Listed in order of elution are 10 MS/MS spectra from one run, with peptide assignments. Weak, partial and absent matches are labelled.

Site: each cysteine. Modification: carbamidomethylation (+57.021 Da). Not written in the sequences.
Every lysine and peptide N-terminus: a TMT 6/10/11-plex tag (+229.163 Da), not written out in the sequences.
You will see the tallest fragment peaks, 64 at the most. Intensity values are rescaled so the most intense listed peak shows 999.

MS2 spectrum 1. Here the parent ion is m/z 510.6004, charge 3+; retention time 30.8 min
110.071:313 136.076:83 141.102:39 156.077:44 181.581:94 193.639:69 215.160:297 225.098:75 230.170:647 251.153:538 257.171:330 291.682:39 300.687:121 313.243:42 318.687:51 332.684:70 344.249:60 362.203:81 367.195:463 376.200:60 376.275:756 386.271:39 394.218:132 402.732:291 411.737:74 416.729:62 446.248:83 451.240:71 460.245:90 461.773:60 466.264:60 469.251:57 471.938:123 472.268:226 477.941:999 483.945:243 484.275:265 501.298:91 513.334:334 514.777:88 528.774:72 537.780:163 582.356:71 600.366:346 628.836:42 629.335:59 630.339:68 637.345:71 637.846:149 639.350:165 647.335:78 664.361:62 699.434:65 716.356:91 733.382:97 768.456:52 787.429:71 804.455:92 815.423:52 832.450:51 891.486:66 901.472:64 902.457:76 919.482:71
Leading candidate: RDYS[+79.9663]VSHK
Confidence in the match: near certain
Bonds covered: 7 of 7
Organism: Plasmodium falciparum
Ions assigned:
ion	m/z
Imm-H	110.071
Imm-Y	136.076
b1++	193.639
int(SH)	225.098
whole tag	230.170
b2++	251.153
y2++	257.171
y3-H2O++	291.682
y3++	300.687
b3++	332.684
b4-H3PO4++	367.195
y1	376.275
b1	386.271
b5-H3PO4++	416.729
b6-H3PO4++	460.245
y6-H3PO4++	466.264
precursor-H3PO4+++	477.941
b2-NH3	484.275
b2	501.298
y2	513.334
b7-H3PO4++	528.774
y3-H2O	582.356
y3	600.366
b3-NH3	647.335
b3	664.361
y4	699.434
b4-H3PO4	733.382
y5-H3PO4	768.456
b5-H3PO4	832.450
b6-H3PO4	919.482

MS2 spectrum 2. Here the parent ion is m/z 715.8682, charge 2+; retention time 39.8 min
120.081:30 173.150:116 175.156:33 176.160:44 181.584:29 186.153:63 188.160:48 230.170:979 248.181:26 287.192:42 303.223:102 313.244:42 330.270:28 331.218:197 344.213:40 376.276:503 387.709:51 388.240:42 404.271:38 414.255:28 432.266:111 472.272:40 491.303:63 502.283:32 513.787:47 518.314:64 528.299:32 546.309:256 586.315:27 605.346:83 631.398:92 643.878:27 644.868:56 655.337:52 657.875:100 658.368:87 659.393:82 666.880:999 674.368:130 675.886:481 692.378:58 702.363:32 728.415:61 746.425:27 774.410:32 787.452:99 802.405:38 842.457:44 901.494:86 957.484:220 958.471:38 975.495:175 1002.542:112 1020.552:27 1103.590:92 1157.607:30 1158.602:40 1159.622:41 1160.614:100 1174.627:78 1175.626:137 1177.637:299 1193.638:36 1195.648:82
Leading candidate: TTNIS[+79.9663]NDK
Confidence in the match: near certain
Bonds covered: 7 of 7
Organism: Plasmodium falciparum
Ions assigned:
ion	m/z
whole tag	230.170
a1	303.223
b1	331.218
y1	376.276
a2	404.271
b2-H2O	414.255
b2	432.266
y2	491.303
a3	518.314
b3-H2O	528.299
b3	546.309
y3	605.346
a4	631.398
b4	659.393
precursor-H3PO4++	666.880
y4-H3PO4	674.368
b5-H3PO4	728.415
y5-H3PO4	787.452
b6-H3PO4	842.457
y6-H3PO4	901.494
b7-H3PO4	957.484
y7-H3PO4	1002.542

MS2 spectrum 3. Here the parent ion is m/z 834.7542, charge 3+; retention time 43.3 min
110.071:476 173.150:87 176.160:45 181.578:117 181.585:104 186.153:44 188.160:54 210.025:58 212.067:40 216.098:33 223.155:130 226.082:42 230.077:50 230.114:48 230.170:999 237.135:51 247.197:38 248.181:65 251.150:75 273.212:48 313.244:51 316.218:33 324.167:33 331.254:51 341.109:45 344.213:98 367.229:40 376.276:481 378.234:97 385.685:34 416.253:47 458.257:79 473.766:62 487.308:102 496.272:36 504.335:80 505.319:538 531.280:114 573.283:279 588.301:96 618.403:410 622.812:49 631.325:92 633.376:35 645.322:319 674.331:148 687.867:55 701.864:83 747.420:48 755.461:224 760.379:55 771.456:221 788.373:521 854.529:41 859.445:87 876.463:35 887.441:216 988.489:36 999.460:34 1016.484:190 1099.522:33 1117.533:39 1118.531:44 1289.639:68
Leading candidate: NNDTNVETQNDSSVHIEK
Confidence in the match: near certain
Bonds covered: 13 of 17
Organism: Plasmodium falciparum
Ions assigned:
ion	m/z
Imm-H	110.071
int(TN)	216.098
int(HI-CO)	223.155
int(ND)	230.077
int(TQ)	230.114
whole tag	230.170
int(VH)	237.135
int(HI)	251.150
a1	316.218
int(SVH)	324.167
b1	344.213
y1	376.276
y4++	378.234
b2	458.257
y2-H2O	487.308
y2	505.319
b3	573.283
y3	618.403
b4	674.331
y4	755.461
a5	760.379
b5	788.373
y5	854.529
a6	859.445
b6	887.441
a7	988.489
b7	1016.484
b8-H2O	1099.522
b8	1117.533
b8 M+1	1118.531

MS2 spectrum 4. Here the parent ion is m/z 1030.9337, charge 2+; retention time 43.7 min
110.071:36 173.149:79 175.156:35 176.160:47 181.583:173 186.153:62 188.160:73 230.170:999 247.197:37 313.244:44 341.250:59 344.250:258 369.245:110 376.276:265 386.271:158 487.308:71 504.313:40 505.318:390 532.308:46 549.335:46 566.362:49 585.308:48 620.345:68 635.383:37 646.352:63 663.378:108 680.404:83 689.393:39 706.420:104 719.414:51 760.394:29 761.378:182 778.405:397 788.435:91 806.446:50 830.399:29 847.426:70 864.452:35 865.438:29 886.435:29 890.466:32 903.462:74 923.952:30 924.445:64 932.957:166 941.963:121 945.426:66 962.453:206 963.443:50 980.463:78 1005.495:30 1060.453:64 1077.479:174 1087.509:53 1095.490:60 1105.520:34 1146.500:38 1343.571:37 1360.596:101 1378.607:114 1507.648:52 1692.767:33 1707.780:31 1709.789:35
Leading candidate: RYNDS[+79.9663]DDS[+79.9663]VDEK
Confidence in the match: near certain
Bonds covered: 8 of 11
Organism: Plasmodium falciparum
Ions assigned:
ion	m/z
whole tag	230.170
y1	376.276
b1	386.271
y2-H2O	487.308
y2	505.318
b2-NH3	532.308
b2	549.335
y3	620.345
a3	635.383
b3-NH3	646.352
b3	663.378
y4	719.414
b4-H2O	760.394
b4-NH3	761.378
b4	778.405
y5-H3PO4	788.435
b5-H3PO4	847.426
y6-H3PO4	903.462
b6-H3PO4	962.453
b7-H3PO4	1077.479

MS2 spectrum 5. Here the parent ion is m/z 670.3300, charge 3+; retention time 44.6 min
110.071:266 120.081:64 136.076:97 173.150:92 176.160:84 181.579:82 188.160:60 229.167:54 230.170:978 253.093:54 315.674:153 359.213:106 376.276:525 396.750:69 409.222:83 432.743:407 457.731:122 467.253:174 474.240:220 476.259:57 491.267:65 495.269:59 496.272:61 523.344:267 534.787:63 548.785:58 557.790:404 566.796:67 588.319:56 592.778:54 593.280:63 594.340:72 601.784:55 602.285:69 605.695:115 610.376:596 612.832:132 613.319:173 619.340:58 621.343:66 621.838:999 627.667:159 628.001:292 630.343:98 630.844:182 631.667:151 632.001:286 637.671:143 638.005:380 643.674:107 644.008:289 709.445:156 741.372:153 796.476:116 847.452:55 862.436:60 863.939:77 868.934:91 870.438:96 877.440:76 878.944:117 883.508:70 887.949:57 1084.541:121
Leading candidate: EDRQSS[+79.9663]NSSVSFK
Confidence in the match: toss-up
Competing matches: EDRQS[+79.9663]SNSSVSFK, toss-up
The doubt is over which residue is modified.
Organism: Plasmodium falciparum
Ions assigned (first sequence):
ion	m/z
Imm-F	120.081
whole tag	230.170
b3++	315.674
b1	359.213
y1	376.276
b6-H3PO4++	457.731
b2	474.240
y2	523.344
b9-H3PO4++	601.784
b9-H3PO4++ M+1	602.285
y3	610.376
b3-NH3	613.319
b3	630.343
precursor-H3PO4+++	637.671
y4	709.445
b4-NH3	741.372
y5	796.476
y6	883.508

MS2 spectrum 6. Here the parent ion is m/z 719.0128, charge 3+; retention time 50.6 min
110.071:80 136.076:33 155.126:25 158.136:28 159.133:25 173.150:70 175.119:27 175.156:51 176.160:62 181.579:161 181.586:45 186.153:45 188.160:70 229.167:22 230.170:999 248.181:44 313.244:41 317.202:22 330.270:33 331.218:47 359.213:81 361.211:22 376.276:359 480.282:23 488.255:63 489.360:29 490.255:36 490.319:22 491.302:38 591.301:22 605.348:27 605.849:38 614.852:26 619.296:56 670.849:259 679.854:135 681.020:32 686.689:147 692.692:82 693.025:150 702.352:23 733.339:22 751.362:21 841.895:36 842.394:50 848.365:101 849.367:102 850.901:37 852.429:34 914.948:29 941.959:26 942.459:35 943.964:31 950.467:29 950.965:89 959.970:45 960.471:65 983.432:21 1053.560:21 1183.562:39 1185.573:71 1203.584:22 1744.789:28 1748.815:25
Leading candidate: EEMNDKES[+79.9663]YDK
Confidence in the match: near certain
Bonds covered: 7 of 10
Organism: Plasmodium falciparum
Ions assigned:
ion	m/z
Imm-Y	136.076
whole tag	230.170
a1	331.218
b1	359.213
y1	376.276
b2	488.255
y2	491.302
a3	591.301
y6-H3PO4++	605.348
y6-H3PO4++ M+1	605.849
b3	619.296
b8-H3PO4++	702.352
b4	733.339
b5	848.365
b5 M+1	849.367
y5-H3PO4	852.429

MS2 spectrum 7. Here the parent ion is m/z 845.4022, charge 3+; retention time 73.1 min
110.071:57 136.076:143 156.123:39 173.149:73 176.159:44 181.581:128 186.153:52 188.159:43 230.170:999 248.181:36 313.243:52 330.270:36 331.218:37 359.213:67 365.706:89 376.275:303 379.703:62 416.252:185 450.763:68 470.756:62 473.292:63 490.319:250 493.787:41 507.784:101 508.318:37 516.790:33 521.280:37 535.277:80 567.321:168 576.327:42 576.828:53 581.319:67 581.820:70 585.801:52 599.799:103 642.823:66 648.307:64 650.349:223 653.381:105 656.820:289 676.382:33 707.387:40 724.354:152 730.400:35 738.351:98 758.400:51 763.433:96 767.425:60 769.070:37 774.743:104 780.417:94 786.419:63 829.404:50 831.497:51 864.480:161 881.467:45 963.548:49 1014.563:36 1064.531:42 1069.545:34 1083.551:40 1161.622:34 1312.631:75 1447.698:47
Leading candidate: EKDS[+79.9663]NFIS[+79.9663]NNNYNK
Confidence in the match: near certain
Bonds covered: 7 of 13
Organism: Plasmodium falciparum
Ions assigned:
ion	m/z
Imm-Y	136.076
whole tag	230.170
a1	331.218
b1	359.213
y1	376.275
b3++	416.252
b4-H3PO4++	450.763
y2-NH3	473.292
y2	490.319
b5-H3PO4++	507.784
b6-H3PO4++	581.319
b6-H3PO4++ M+1	581.820
y3	653.381
y4	767.425
b3	831.497
y5	881.467
b5-H3PO4	1014.563
y7-H3PO4	1064.531
b6-H3PO4	1161.622

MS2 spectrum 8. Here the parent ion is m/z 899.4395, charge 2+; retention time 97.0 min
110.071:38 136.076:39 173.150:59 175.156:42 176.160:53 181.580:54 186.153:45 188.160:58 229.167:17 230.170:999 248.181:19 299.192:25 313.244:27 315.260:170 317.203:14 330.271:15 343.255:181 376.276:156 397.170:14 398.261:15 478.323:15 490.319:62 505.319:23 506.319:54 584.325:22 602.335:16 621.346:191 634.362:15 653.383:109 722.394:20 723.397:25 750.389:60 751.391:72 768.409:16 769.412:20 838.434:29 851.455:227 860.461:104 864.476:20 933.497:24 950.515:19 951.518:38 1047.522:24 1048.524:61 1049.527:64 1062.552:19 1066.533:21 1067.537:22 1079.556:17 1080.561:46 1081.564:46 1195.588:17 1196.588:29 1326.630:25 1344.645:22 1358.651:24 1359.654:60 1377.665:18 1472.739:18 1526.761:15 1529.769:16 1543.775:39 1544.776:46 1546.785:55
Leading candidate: IYDELS[+79.9663]DYNK
Confidence in the match: near certain
Bonds covered: 8 of 9
Organism: Plasmodium falciparum
Ions assigned:
ion	m/z
Imm-Y	136.076
whole tag	230.170
a1	315.260
b1	343.255
y1	376.276
a2	478.323
y2	490.319
b2	506.319
b3	621.346
y3	653.383
a4	722.394
b4	750.389
y4	768.409
y6-H3PO4	950.515
b7-H3PO4	1047.522
y7-H3PO4	1079.556

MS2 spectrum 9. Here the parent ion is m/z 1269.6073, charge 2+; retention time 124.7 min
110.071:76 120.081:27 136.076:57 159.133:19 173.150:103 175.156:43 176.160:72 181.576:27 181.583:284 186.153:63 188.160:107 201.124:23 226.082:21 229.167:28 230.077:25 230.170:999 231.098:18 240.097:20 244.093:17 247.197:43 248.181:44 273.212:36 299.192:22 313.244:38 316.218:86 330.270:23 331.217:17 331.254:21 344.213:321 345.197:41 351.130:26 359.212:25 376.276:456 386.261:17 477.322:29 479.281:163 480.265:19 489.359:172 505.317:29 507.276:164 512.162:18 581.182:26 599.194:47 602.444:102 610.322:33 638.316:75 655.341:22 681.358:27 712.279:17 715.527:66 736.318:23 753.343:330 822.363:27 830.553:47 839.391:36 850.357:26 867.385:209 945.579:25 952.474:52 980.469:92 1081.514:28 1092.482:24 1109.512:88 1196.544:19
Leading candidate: NYMDNLESS[+79.9663]TEDDIIIK
Confidence in the match: toss-up
Competing matches: NYMDNLESST[+79.9663]EDDIIIK, long shot
The doubt is over which residue is modified.
Organism: Plasmodium falciparum
Ions assigned (first sequence):
ion	m/z
Imm-Y	136.076
int(DN)	230.077
whole tag	230.170
int(TE)	231.098
a1	316.218
b1	344.213
y1	376.276
a2	479.281
y2	489.359
b2	507.276
y3	602.444
a3	610.322
b3	638.316
y4	715.527
b4-NH3	736.318
b4	753.343
y5	830.553
a5	839.391
b5-NH3	850.357
b5	867.385
y6	945.579
a6	952.474
b6	980.469
a7	1081.514
b7-NH3	1092.482
b7	1109.512
b8	1196.544

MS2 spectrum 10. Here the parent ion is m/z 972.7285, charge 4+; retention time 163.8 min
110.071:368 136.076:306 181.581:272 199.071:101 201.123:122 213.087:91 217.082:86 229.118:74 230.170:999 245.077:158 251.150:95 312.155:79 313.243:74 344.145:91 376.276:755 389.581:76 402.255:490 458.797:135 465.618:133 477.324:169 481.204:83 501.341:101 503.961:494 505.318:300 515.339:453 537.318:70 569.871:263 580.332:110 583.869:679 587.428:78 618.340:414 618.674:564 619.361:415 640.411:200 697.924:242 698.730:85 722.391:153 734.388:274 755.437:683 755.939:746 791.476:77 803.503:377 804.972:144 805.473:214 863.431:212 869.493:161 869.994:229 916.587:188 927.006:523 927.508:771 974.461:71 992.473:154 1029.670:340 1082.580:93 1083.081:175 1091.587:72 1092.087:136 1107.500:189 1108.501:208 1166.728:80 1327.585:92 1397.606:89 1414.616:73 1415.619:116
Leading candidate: KTDILHIDDVEDIT[+79.9663]DVISGYDEEDNEK
Confidence in the match: toss-up
Competing matches: KTDILHIDDVEDITDVIS[+79.9663]GYDEEDNEK, long shot; KTDILHIDDVEDITDVISGY[+79.9663]DEEDNEK, long shot
The doubt is over which residue is modified.
Organism: Plasmodium falciparum
Ions assigned (first sequence):
ion	m/z
Imm-H	110.071
Imm-Y	136.076
int(TD-H2O)	199.071
int(IS)	201.123
int(TD)	217.082
int(DI)	229.118
whole tag	230.170
int(ED)	245.077
int(LH)	251.150
int(IDD)	344.145
y1	376.276
b6+++	389.581
b3++	402.255
b4++	458.797
b8+++	465.618
int(HIDD)	481.204
b9+++	503.961
y2	505.318
b5++	515.339
b6++	583.869
b1	587.428
b12+++	618.340
b12+++ M+1	618.674
y3	619.361
b7++	640.411
b8++	697.924
y4	734.388
b9++	755.437
b9++ M+1	755.939
b3	803.503
b10++	804.972
b10++ M+1	805.473
y5	863.431
b11++	869.493
b11++ M+1	869.994
b4	916.587
b12++	927.006
b12++ M+1	927.508
y6-H2O	974.461
y6	992.473
b5	1029.670
b15-H3PO4++	1082.580
b15-H3PO4++ M+1	1083.081
y7	1107.500
y7 M+1	1108.501
b6	1166.728
y9	1327.585
y10	1414.616
y10 M+1	1415.619

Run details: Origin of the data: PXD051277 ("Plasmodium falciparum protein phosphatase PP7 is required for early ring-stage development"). The sample material stems from Plasmodium falciparum 3D7. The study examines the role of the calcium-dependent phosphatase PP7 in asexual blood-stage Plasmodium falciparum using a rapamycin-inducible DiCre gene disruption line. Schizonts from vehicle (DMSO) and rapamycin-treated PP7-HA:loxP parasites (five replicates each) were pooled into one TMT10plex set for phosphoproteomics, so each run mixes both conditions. Experimental condition: strain: 3D7 DiCre PP7-HA:loxP; material: schizonts (saponin-lysed parasite pellet); medium: RPMI 1640 with Albumax II in human erythrocytes; extract: SMOAC phosphopeptide enrichment, basic reversed-phase fractionation; tmt channels: vehicle (DMSO) vs rapamycin-induced PP7 disruption, 5 each; fraction: fraction 4. The protease here was trypsin. Which instrument and fragmentation? Orbitrap Eclipse and HCD.